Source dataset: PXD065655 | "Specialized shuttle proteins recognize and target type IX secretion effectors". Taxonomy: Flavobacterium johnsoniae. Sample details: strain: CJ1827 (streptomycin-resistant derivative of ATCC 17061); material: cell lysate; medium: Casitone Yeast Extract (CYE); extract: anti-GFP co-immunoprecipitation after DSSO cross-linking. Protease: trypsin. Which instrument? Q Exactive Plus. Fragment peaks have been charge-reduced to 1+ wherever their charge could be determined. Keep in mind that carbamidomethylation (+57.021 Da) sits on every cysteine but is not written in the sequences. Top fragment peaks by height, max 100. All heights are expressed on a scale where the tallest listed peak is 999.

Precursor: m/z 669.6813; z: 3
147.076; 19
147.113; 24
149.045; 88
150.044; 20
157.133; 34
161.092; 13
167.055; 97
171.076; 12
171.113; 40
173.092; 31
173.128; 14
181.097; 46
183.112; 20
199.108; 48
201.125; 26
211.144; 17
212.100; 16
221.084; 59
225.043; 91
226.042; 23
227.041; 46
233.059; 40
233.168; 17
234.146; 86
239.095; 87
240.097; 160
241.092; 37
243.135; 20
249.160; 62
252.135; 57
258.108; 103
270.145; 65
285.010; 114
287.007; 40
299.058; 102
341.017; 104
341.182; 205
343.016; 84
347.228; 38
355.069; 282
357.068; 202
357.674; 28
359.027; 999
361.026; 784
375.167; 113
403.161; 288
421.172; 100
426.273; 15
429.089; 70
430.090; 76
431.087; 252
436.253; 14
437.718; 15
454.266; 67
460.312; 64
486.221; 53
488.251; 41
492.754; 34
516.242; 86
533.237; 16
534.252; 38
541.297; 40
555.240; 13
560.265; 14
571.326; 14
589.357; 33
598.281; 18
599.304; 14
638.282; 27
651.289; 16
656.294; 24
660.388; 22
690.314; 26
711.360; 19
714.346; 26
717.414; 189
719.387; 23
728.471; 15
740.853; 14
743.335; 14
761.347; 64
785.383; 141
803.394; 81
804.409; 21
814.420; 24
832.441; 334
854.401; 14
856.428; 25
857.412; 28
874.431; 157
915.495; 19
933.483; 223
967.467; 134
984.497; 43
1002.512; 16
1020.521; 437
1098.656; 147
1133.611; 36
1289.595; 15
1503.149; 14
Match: EQYIPTAAISTN(deam)GAELLSK, near certain, 99%
Molecular formula: C88H143N21O32
Calculated monoisotopic mass: 2006.0208 Da
Precursor mass error: +0.6 ppm
Share of listed intensity explained: 38%
Backbone bonds with an ion: 15 of 18
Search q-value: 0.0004
Annotated peaks:
147.113 → y1
234.146 → y2
347.228 → y3
460.312 → y4
589.357 → y5
660.388 → y6
717.414 → y7
832.441 → y8
933.483 → y9
1020.521 → y10
1133.611 → y11
258.108 → b2
421.172 → b3
534.252 → b4
803.394 → b7
874.431 → b8
1002.512 → y10-H2O
240.097 → b2-H2O
403.161 → b3-H2O
516.242 → b4-H2O
714.346 → b6-H2O
785.383 → b7-H2O
856.428 → b8-H2O
857.412 → b8-NH3
252.135 → internal-PTA-H2O
270.145 → internal-PTA
341.182 → internal-PTAA
454.266 → internal-PTAAI
541.297 → internal-PTAAIS